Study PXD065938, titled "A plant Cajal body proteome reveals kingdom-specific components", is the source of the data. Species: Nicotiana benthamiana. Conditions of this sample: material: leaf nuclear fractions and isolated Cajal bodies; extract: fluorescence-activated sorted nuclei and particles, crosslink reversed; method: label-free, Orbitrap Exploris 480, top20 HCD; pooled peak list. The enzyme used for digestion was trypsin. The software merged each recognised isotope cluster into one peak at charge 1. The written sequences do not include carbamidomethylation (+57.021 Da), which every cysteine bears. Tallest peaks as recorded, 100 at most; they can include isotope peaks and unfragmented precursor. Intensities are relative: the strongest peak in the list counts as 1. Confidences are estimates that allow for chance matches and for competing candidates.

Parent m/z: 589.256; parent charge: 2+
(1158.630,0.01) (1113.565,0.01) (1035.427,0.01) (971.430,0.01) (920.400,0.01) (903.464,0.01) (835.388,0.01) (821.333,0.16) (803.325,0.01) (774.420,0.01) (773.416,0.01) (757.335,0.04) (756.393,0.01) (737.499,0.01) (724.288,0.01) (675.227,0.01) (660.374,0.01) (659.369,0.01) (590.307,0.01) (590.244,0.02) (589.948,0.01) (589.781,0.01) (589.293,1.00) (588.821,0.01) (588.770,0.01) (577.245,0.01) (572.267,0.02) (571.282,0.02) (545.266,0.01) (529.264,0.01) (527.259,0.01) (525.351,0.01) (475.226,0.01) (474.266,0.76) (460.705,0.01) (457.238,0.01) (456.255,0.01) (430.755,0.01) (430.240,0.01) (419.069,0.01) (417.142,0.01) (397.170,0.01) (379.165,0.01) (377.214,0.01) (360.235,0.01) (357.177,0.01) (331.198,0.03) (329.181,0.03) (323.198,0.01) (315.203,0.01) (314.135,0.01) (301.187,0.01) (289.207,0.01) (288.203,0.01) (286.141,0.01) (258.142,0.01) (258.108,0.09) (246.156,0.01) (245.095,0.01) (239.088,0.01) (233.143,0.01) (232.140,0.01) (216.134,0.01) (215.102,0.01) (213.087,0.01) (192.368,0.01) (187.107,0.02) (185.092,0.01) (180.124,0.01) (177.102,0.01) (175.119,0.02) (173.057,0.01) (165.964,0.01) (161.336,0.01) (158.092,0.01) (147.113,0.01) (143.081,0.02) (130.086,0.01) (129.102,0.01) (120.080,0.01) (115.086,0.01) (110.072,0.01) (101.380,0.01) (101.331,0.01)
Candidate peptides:
- AADVPM(+15.99)GDEEK	0.90
Elemental formula: C47H76N12O21S | Calculated mass: 1176.4969 Da | Share of listed intensity explained: 17% | Backbone bonds with an ion: 6 of 10 | Order taken from the database: G7-E10
Marked peaks:
- a_2, 115.09
- y_1-18, 129.10
- y_1-17, 130.09
- b_2, 143.08
- y_1, 147.11
- b_3, 258.11
- y_2-18, 258.14
- internal ADV, 286.14
- a_4, 329.18
- b_4, 357.18
- internal PM(+15.99)GD, 417.14
- y_8(2+), 460.71
- y_5, 577.25
- internal PM(+15.99)GDEE, 675.23
- y_6, 724.29
- y_7-64, 757.34
- y_7-18, 803.33
- y_7, 821.33
- y_8, 920.40
- y_9-64, 971.43
- y_9, 1035.43